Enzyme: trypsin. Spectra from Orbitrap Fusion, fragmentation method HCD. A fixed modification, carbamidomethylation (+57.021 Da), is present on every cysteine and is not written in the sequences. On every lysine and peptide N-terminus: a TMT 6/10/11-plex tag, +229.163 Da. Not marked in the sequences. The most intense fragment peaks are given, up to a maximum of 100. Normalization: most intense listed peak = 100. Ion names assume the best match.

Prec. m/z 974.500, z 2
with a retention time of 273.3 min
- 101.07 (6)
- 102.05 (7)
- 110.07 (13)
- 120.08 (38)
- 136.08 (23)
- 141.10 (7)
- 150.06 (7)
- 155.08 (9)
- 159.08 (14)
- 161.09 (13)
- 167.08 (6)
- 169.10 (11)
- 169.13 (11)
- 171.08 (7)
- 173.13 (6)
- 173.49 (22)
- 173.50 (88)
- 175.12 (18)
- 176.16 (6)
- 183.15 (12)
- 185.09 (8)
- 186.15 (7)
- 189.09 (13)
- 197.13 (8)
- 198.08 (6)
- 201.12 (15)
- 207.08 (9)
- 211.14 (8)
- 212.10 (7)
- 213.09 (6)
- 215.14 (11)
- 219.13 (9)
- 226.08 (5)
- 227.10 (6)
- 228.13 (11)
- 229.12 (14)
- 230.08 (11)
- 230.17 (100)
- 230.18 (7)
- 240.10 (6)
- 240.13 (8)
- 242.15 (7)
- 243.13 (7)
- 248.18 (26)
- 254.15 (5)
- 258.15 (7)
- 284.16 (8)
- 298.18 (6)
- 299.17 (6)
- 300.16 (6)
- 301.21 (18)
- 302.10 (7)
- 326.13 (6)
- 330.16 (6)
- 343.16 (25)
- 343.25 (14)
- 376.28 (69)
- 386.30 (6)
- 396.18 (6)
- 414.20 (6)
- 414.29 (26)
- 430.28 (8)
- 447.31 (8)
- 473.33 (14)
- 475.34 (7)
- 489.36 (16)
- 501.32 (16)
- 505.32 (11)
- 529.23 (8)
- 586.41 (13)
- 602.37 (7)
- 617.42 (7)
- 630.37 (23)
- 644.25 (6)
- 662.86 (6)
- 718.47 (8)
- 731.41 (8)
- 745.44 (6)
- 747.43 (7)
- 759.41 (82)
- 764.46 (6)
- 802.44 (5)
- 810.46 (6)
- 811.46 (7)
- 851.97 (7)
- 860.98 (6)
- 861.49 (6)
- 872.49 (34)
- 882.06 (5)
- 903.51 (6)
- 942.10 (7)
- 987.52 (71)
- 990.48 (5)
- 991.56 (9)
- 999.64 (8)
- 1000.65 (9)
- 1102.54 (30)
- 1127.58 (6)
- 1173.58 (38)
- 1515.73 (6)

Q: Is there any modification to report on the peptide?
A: Yes, the peptide carries deamidation on N8.

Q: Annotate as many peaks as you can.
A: 219.13 y2; 301.21 b1; 414.29 b2; 501.32 b3; 630.37 b4; 759.41 b5; 872.49 b6; 987.52 b7; 1102.54 b8; 1173.58 b9; 1515.73 b12; 201.12 y2-H2O; 386.30 a2; 473.33 a3; 602.37 a4; 731.41 a5; 299.17 internal ALN; 300.16 internal N[Deamidated]AL; 302.10 internal DN[Deamidated]A; 330.16 internal ISE; 343.16 internal LND; 414.20 internal N[Deamidated]ALN; 102.05 E immonium; 230.17 cleaved tag

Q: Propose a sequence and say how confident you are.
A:
  AISEELDN[Deamidated]ALNDITSL (prob. 0.99)

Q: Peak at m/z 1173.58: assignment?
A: It is b9 at m/z 1173.58: the first 9 residues (AISEELDNA), charge 1+.

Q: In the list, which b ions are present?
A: b1, b2, b3, b4, b5, b6, b7, b8, b9 and b12.

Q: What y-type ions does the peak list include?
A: y2.

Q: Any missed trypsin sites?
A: Zero missed sites.